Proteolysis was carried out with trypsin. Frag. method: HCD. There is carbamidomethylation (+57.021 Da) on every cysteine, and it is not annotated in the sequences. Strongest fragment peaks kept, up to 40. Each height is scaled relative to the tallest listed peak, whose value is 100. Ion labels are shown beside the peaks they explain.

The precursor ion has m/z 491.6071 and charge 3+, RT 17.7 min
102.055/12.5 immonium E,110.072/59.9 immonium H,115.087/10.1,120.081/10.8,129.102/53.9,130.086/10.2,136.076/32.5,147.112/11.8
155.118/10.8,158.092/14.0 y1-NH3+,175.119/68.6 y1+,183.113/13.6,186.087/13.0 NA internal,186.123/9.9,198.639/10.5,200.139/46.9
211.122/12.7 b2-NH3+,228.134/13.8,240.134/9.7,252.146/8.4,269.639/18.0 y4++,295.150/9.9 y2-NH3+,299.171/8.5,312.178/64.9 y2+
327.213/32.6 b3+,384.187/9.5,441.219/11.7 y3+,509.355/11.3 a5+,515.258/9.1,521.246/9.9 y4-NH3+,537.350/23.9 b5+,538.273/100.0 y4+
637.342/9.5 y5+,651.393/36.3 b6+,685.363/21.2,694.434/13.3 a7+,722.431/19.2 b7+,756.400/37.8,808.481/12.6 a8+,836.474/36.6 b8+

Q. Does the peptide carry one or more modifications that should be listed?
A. No modifications to list.

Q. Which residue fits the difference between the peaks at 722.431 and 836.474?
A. The residue mass of asparagine (N) is 114.043, which matches the gap of 114.043.

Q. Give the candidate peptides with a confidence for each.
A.
- ARVPLNANVPEHR	confident
Probable co-eluting peptide: NLAAVNPER, 2+, precursor 492.27. Ions: 228.134 b2+; 299.171 b3+; 515.258 y4+; 685.363 y6+; 756.400 y7+